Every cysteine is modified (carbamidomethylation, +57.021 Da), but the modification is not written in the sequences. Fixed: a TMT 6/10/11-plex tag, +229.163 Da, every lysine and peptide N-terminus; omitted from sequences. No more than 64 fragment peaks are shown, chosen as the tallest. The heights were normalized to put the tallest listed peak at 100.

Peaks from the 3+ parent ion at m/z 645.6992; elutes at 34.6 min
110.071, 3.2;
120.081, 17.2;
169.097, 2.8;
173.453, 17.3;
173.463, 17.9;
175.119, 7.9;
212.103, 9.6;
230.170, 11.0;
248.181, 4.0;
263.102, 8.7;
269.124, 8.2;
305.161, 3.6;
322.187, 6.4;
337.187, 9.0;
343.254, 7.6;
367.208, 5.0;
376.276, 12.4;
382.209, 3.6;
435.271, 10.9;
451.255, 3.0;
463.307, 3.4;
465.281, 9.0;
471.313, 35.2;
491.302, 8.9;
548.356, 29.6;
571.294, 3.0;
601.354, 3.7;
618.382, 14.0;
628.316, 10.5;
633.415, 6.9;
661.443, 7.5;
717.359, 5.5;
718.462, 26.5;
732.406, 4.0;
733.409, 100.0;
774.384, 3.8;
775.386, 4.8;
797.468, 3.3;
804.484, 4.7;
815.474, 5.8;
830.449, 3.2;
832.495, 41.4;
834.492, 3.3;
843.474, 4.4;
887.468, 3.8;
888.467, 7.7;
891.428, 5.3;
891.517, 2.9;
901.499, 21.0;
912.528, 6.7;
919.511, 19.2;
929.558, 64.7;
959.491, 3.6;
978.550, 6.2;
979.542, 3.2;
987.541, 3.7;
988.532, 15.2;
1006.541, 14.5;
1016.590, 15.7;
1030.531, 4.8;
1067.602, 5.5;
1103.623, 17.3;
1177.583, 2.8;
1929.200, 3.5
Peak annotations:
175.119: y1 +R
322.187: y2 +F
435.271: y3 +L
548.356: y4 +L
661.443: y5 +I
718.462: y6 +G
929.558: y8 +PN
465.281: y8^2
1016.590: y9 +S
1103.623: y10 +S
343.254: b1 +L
471.313: b2 +Q
618.382: b3 +F
733.409: b4 +D
919.511: b6 +VS
1006.541: b7 +S
305.161: y2-17
815.474: y7-17
912.528: y8-17
601.354: b3-17
901.499: b6-18
988.532: b7-18
891.517: a6
978.550: a7
212.103: int PN
263.102: int FD
269.124: int PNG
382.209: int PNGI
120.081: Imm-F
230.170: cleaved tag
Top hit: LQFDVSSPNGILLFR - high
Modifications: only the fixed ones; Elemental formula: C87[13C]4H144N21[15N]O24; Monoisotopic mass: 1934.0828 Da; Protein match: Exportin-7 (XPO7, Q9UIA9); Residues: 786-800; Species: Homo sapiens; Neutral mass: 1934.076 Da

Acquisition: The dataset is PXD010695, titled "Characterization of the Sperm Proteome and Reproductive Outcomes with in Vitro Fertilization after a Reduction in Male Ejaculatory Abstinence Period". The sample is from Homo sapiens. Conditions of this sample: material: sperm from semen; clinical group: normal. Peptides were generated by digestion with trypsin. For these measurements the instrument was Orbitrap Fusion and fragmentation was done by HCD.